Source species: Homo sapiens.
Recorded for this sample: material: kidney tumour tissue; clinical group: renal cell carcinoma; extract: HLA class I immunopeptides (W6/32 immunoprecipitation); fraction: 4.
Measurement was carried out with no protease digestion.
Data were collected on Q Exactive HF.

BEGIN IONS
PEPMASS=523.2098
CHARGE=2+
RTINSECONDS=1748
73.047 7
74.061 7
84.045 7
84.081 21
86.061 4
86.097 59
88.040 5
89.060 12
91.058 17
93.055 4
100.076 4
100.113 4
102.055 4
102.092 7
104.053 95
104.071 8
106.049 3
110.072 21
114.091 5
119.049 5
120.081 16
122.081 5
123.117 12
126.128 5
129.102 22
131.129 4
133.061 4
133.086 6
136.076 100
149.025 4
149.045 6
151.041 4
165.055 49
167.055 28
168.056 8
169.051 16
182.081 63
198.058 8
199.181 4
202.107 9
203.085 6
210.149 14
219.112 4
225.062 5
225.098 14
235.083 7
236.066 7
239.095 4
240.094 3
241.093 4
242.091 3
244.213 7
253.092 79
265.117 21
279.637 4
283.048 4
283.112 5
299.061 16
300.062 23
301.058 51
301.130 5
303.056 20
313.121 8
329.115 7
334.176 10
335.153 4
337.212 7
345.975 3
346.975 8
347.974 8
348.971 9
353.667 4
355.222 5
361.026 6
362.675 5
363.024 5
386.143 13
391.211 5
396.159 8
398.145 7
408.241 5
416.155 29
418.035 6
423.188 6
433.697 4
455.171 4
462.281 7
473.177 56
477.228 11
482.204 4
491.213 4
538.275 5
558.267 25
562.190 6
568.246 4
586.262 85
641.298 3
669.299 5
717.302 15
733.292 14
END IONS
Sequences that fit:
* DHYGIMM[Oxidation]Y	0.70
* DHYGIM[Oxidation]MY	0.30
Protein: MORC family CW-type zinc finger protein 3 (MORC3, Q14149) | Taxon: Homo sapiens | Measured neutral mass: 1044.405 Da
Peak labels, taking the likeliest candidate: 136.076 [Y immonium], 104.053 [M immonium], 586.262 [b5], 253.092 [b2], 182.081 [y1], 86.097 [L/I immonium], 473.177 [b4], 416.155 [b3], 558.267 [a5], 110.072 [H immonium], 265.117 [y2-CH4SO], 717.302 [b6], 225.098 [a2], 334.176 [int. YGI], 396.159 [y3-CH4SO], 329.115 [y2], 398.145 [b3-H2O], 235.083 [b2-H2O], 301.130 [int. HY], 88.040 [a1], 568.246 [b5-H2O], 455.171 [b4-H2O], 491.213 [precursor-CH4SO++]